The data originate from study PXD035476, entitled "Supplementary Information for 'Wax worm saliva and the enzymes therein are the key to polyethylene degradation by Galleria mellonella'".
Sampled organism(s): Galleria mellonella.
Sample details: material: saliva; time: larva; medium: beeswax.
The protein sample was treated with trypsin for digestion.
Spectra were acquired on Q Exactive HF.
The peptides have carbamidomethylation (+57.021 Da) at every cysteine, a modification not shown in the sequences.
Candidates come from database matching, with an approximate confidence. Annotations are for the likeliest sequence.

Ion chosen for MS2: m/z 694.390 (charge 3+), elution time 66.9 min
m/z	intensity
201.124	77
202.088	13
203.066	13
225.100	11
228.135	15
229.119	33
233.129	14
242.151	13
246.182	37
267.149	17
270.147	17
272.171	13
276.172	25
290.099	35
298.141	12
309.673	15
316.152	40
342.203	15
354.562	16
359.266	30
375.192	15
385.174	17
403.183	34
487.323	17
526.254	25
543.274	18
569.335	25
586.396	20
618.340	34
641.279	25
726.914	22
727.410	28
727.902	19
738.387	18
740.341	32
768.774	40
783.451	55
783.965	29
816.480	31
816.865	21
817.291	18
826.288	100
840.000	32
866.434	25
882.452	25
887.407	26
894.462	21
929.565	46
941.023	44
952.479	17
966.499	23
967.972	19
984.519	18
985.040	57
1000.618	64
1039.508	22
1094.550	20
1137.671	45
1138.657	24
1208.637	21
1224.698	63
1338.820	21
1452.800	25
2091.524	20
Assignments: 201.124 b2+ | 203.066 internal SD | 225.100 internal SH | 228.135 internal VQ | 229.119 internal DL | 242.151 internal QL | 246.182 y2+ | 270.147 b3-H2O+ | 290.099 internal SSD | 298.141 internal SDL-H2O | 316.152 internal SDL | 342.203 internal DLL | 359.266 y3+ | 375.192 a4+ | 385.174 b4-H2O+ | 403.183 b4+ | 487.323 y4+ | 569.335 y10++ | 586.396 y5+ | 726.914 y13++ | 727.410 y13++ isotope | 783.451 y14++ | 816.480 y7+ | 840.000 y15++ | 929.565 y8+ | 941.023 y17++ | 984.519 y18++ | 1000.618 y9+ | 1137.671 y10+ | 1224.698 y11+ | 1452.800 y13+
Top candidate: LSSDLLDLSHALTEVQLVK (0.99)
Modified residues: none
Formula: C92H157N23O31
Cleavages seen: 14 of 18
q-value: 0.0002
Species: Galleria mellonella
Measured neutral mass: 2080.148 Da
Stretches of unproven order: S3-D4, D7-L8, T13-E14, V18-K19